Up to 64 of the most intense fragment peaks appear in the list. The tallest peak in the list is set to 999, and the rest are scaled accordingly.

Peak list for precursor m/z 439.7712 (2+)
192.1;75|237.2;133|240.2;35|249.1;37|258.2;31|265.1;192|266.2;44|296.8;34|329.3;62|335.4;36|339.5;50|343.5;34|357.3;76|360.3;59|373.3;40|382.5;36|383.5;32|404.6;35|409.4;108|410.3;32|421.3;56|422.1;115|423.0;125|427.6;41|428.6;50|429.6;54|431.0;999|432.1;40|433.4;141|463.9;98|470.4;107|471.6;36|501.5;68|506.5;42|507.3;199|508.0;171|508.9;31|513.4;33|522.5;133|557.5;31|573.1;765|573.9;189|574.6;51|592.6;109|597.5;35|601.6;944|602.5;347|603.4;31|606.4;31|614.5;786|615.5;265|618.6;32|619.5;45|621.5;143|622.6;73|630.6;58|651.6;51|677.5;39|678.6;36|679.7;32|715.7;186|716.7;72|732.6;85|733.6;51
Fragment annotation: a2 237.2, b2 265.1, b3-18 360.3, y3 373.3, parent-18(2+) 431.0, y4 501.5, b4 506.5, y5-17 597.5, y5 614.5, y5 13C 615.5, b5 619.5, y6 715.7, y6 13C 716.7, b6 732.6, b6 13C 733.6
Peptide: YTLQILK (prob. 99%)
Formula: C42H71N9O11; Precursor mass error: +0.6 ppm; Share of listed intensity explained: 37%; Bonds covered: 6 of 6; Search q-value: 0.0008; Precursor neutral mass: 877.528 Da

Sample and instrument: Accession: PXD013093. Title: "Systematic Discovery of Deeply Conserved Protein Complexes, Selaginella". The sample originates from Selaginella moellendorffii. Experimental condition: run type: fraction series; material: green tissue; extract: native protein extract, size exclusion chromatography; fraction: SEC fraction 04. The peptides result from digestion with trypsin. Spectra from Orbitrap Fusion Lumos. Low-resolution MS/MS; allow 0.5 m/z on fragment masses.